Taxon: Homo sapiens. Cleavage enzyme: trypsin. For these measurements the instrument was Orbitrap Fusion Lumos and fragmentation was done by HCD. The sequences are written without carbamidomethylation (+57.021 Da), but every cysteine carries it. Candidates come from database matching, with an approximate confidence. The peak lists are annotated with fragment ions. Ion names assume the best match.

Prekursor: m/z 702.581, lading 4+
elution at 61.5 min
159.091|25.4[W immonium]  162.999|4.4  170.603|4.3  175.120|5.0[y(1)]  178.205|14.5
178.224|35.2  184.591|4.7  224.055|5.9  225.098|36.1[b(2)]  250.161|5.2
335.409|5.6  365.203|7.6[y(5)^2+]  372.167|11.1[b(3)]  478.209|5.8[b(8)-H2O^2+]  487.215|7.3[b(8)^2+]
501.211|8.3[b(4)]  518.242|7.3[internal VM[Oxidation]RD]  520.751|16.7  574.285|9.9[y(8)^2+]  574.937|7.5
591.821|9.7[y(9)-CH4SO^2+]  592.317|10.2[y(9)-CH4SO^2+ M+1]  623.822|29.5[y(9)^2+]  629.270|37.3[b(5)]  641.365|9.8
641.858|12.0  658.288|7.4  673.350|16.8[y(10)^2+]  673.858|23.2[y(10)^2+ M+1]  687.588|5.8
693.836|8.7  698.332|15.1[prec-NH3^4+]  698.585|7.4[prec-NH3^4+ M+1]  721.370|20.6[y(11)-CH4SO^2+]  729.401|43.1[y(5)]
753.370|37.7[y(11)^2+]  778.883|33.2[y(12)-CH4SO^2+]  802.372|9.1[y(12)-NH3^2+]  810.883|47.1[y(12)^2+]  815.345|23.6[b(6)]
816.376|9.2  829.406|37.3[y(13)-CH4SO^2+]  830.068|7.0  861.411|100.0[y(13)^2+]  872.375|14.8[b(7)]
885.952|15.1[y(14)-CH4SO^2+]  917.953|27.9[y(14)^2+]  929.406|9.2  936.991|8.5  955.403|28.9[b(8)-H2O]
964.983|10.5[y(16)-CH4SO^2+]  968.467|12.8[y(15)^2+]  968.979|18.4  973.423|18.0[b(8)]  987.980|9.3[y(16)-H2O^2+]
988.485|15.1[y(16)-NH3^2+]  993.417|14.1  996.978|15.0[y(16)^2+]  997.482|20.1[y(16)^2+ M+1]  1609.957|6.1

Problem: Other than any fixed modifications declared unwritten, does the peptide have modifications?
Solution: Yes, record oxidation on M15 and a diglycine remnant of ubiquitin on K21.

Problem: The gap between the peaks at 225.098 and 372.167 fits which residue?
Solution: Gap: 147.069 | Match: phenylalanine (F) | Residue mass: 147.068

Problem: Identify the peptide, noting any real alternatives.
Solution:
#1 SHFEQWGTLTDCVVM[Oxidation]RDPNTK[GG]R [very strong]

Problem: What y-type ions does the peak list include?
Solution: y1, y5, y8, y9, y10, y11, y12, y13, y14, y15 and y16.

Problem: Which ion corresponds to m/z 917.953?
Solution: m/z 917.953 is y(14)^2+: the last 14 residues (LTDCVVMRDPNTKR), charge 2+.

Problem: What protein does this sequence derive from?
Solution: Heterogeneous nuclear ribonucleoprotein A1 (HNRNPA1, P09651), residues 32 to 53; it is shared, with other genes numbering 2.

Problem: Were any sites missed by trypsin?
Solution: 1, C-terminal to R16.